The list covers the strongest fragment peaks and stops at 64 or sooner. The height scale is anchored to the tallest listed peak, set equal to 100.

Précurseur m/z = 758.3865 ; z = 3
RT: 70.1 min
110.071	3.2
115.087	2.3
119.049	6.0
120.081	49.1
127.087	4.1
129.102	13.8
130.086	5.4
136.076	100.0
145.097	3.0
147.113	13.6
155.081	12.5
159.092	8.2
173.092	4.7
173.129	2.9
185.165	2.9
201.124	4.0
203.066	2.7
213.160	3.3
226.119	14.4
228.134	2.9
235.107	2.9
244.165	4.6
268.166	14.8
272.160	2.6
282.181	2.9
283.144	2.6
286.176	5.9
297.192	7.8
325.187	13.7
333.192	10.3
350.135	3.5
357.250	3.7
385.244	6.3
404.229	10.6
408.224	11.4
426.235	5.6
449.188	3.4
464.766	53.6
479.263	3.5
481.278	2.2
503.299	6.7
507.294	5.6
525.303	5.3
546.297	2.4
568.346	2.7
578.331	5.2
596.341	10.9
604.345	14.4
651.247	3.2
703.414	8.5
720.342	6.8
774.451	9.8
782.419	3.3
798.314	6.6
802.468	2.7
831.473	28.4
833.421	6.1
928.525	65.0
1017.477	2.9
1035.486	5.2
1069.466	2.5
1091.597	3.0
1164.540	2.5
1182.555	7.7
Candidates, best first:
- ATLVC(+119.00)LISDFYPGAVTVAWK (90%)
Modifications: cysteinylation on C5
Theoretical neutral mass: 2272.1272 Da
Precursor error: +4.6 ppm
Peak identities: 147.113 (y1 +K); 333.192 (y2 +W); 404.229 (y3 +A); 503.299 (y4 +V); 604.345 (y5 +T); 703.414 (y6 +V); 774.451 (y7 +A); 831.473 (y8 +G); 928.525 (y9 +P); 464.766 (y9++); 1091.597 (y10 +Y); 546.297 (y10++); 173.092 (b2 +AT); 286.176 (b3 +L); 385.244 (b4 +V); 720.342 (b6 +C(+119.00)L); 833.421 (b7 +I); 1035.486 (b9 +SD); 1182.555 (b10 +F); 129.102 (y1-H2O); 130.086 (y1-NH3); 155.081 (b2-H2O); 268.166 (b3-H2O); 1017.477 (b9-H2O); 1164.540 (b10-H2O); 145.097 (a2); 357.250 (a4); 173.129 (internal-IS-CO); 185.165 (internal-LV-CO); 201.124 (internal-IS); 203.066 (internal-SD); 213.160 (internal-LV); 226.119 (internal-PGA); 228.134 (internal-GAV); 272.160 (internal-AVT); 325.187 (internal-PGAV); 350.135 (internal-SDF); 426.235 (internal-PGAVT); 449.188 (internal-C(+119.00)LI); 525.303 (internal-PGAVTV); 120.081 (imm(F)); 136.076 (imm(Y)); 159.092 (imm(W))

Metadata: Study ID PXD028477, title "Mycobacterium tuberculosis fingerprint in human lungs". Organisms in this study: Homo sapiens and Mycobacterium tuberculosis H37Rv. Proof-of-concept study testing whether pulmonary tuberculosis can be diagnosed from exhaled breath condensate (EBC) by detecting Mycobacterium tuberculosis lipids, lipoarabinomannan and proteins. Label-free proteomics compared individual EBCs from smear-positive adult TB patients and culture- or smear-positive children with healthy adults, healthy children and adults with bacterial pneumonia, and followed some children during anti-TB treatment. Recorded for this sample: material: exhaled breath condensate; extract: total protein, trypsin digest. Digestion was done with trypsin. Mass spectrometer: Q Exactive HF-X.